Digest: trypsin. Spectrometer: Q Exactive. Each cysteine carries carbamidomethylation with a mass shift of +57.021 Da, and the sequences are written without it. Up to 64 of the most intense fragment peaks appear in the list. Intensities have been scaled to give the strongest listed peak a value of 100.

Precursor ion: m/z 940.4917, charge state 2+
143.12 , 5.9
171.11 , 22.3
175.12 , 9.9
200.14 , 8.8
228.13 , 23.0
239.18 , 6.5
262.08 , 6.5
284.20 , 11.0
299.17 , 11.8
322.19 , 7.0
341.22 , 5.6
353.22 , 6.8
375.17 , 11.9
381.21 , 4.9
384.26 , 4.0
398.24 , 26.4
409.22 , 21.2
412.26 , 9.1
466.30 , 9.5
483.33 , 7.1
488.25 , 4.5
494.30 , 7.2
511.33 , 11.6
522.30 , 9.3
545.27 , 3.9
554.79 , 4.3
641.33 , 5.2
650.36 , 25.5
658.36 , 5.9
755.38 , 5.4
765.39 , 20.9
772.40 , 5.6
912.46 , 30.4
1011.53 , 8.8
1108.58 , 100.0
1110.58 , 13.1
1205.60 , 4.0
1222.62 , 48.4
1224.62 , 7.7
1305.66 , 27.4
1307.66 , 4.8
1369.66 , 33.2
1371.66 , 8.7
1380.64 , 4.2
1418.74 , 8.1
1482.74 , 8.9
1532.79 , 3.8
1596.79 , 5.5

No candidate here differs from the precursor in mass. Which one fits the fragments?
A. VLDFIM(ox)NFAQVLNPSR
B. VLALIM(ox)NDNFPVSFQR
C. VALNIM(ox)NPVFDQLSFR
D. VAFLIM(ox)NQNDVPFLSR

VALNIM(ox)NPVFDQLSFR (C).

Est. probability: 0.99
Peak assignments:
175.12 y1
322.19 y2
409.22 y3
522.30 y4
650.36 y5
765.39 y6
912.46 y7
1011.53 y8
1108.58 y9
554.79 y9 2+
1222.62 y10
1369.66 y11
1482.74 y12
1596.79 y13
171.11 b2
284.20 b3
398.24 b4
511.33 b5
658.36 b6
772.40 b7
1205.60 y10-NH3
1305.66 y11-CH4SO
1418.74 y12-CH4SO
1532.79 y13-CH4SO
381.21 b4-NH3
494.30 b5-NH3
641.33 b6-NH3
755.38 b7-NH3
143.12 a2
483.33 a5
200.14 internal LN-CO
228.13 internal LN
262.08 internal M(ox)N
299.17 internal ALN
341.22 internal LNI
375.17 internal NIM(ox)
412.26 internal ALNI
488.25 internal LNIM(ox)